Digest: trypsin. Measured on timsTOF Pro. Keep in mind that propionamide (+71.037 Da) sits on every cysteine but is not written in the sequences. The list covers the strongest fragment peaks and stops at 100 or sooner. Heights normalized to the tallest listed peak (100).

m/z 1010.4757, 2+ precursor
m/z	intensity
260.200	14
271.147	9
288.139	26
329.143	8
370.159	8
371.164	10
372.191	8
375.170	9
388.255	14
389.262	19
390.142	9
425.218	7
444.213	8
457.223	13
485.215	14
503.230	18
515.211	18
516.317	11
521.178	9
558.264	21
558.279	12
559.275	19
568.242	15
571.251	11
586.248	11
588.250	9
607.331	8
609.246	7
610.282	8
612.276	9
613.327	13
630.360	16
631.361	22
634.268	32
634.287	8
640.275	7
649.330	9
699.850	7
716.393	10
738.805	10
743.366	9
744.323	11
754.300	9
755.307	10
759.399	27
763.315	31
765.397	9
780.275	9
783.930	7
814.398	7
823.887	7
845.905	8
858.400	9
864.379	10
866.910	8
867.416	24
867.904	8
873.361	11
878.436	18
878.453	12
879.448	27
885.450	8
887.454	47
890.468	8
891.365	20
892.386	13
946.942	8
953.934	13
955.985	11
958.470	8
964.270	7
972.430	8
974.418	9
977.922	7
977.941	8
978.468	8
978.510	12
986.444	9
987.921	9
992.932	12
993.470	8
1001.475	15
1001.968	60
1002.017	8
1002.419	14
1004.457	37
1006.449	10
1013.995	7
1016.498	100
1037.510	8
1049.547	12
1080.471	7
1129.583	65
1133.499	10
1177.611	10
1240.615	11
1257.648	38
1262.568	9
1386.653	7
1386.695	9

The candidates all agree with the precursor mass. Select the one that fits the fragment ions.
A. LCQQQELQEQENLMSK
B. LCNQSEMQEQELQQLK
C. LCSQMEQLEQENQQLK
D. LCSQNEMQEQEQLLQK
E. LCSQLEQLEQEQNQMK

Candidate C.

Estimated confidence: 99%
Ions assigned:
260.200 y2
288.139 b2
375.170 b3
388.255 y3
390.142 internal-CSQ
485.215 b4-H2O
503.230 b4
516.317 y4
613.327 y5-NH3
630.360 y5
634.268 b5
759.399 y6
763.315 b6
814.398 y13-H2O^2
858.400 y14-NH3^2
866.910 y14^2
873.361 b7-H2O
887.454 y7
891.365 b7
953.934 y15^2
986.444 b8-H2O
1001.475 p-H2O^2
1001.968 p-NH3^2
1004.457 b8
1016.498 y8
1129.583 y9
1133.499 b9
1240.615 y10-NH3
1257.648 y10
1386.695 y11
Likely interfering peptide: EQAGEAEGAQAVTQLM[+15.9949]VDR, 2+, precursor 1009.97. Ions: b3 329.143, b5 515.211, b6 586.248, y7 878.436